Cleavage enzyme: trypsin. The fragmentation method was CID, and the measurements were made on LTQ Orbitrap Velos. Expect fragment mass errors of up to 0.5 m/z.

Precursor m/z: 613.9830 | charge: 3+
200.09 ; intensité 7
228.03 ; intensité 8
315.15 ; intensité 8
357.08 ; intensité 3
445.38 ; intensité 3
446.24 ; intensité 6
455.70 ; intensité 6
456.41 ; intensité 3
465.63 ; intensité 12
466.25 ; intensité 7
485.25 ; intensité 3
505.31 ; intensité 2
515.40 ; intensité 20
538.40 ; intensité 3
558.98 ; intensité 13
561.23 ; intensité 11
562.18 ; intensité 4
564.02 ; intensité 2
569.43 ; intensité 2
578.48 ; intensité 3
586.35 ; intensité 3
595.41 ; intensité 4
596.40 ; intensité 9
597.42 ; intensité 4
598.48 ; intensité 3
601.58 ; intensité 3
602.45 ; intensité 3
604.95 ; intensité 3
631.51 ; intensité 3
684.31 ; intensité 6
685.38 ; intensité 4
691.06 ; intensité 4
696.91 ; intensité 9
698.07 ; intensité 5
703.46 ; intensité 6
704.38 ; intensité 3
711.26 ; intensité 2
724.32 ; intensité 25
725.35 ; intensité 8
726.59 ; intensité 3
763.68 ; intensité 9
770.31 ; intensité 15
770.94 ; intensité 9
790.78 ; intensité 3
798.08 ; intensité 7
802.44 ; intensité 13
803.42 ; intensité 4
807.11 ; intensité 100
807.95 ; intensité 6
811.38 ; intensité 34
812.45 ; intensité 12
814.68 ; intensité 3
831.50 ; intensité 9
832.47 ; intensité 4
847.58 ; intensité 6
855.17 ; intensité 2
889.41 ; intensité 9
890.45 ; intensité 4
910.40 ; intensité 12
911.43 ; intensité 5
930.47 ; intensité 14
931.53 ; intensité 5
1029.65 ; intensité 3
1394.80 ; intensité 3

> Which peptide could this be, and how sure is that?
NLPPVYFVVSYDMPAK (99%)

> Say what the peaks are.
228.03 b2; 315.15 y3; 446.24 y4; 455.70 y8++; 465.63 b8++; 505.31 y9++; 515.40 b9++; 558.98 b10++; 561.23 y5; 562.18 y5 iso1; 684.31 b6; 724.32 y6; 725.35 y6 iso1; 763.68 b13++; 807.11 y14++; 811.38 y7; 812.45 y7 iso1; 831.50 b7; 832.47 b7 iso1; 847.58 b15++; 910.40 y8; 911.43 y8 iso1; 930.47 b8; 931.53 b8 iso1; 1029.65 b9; 1394.80 b12

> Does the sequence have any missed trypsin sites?
None were missed.

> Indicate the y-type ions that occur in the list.
y3, y4, y5, y6, y7, y8, y9 and y14.

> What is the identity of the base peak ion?
That peak, m/z 807.11, is y14++: the last 14 residues (PPVYFVVSYDMPAK), charge 2+.

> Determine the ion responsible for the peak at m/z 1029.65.
m/z 1029.65 represents b9, namely the first 9 residues (NLPPVYFVV), charge 1+.